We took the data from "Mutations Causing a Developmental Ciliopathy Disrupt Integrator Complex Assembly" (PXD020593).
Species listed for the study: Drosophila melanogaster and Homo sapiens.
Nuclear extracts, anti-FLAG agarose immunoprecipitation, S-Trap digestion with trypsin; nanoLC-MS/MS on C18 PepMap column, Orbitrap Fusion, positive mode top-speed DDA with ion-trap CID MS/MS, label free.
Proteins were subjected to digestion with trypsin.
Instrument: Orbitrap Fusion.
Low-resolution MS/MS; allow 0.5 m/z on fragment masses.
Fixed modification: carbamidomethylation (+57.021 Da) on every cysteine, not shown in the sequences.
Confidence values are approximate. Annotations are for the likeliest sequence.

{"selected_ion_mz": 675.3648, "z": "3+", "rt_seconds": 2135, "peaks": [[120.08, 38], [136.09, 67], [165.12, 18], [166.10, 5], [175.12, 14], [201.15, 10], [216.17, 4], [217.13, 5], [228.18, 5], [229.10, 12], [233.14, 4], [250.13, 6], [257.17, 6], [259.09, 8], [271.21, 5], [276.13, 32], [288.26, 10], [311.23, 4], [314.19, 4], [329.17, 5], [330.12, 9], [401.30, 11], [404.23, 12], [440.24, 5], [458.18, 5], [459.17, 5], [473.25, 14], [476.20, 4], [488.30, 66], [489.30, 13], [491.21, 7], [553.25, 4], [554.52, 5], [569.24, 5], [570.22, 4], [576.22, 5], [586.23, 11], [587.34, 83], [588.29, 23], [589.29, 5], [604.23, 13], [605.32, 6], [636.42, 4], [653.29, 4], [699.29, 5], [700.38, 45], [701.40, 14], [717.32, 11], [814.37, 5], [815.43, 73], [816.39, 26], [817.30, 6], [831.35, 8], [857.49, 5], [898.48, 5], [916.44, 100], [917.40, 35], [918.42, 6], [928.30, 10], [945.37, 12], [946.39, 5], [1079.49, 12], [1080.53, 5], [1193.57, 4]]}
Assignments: 175.12 [y1 +R] | 288.26 [y2 +L] | 401.30 [y3 +I] | 201.15 [y3 2+] | 488.30 [y4 +S] | 587.34 [y5 +V] | 700.38 [y6 +I] | 815.43 [y7 +D] | 916.44 [y8 +T] | 1079.49 [y9 +Y] | 1193.57 [y10 +N] | 276.13 [b2 +FQ] | 404.23 [b3 +Q] | 491.21 [b4 +S] | 604.23 [b5 +L] | 717.32 [b6 +L] | 831.35 [b7 +N] | 945.37 [b8 +N] | 473.25 [b8 2+] | 271.21 [y2-NH3] | 569.24 [y5-H2O] | 898.48 [y8-H2O] | 259.09 [b2-NH3] | 586.23 [b5-H2O] | 699.29 [b6-H2O] | 814.37 [b7-NH3] | 576.22 [a5] | 120.08 [imm. F] | 136.09 [imm. Y] | 489.30 [y4 iso1] | 588.29 [y5 iso1] | 701.40 [y6 iso1] | 816.39 [y7 iso1] | 917.40 [y8 iso1] | 946.39 [b8 iso1] | 1080.53 [y9 iso1]
Top candidate: FQQSLLNNYTDIVSILR, 99%
Monoisotopic mass: 2023.0738 Da | Intensity explained: 83% | Cleavages seen: 15 of 16 | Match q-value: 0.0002 | From protein: Integrator complex subunit 8 (IntS8, A1ZAK1) | Residues: 354-370 | Precursor neutral mass: 2023.073 Da | Stretches of unproven order: F1-Q2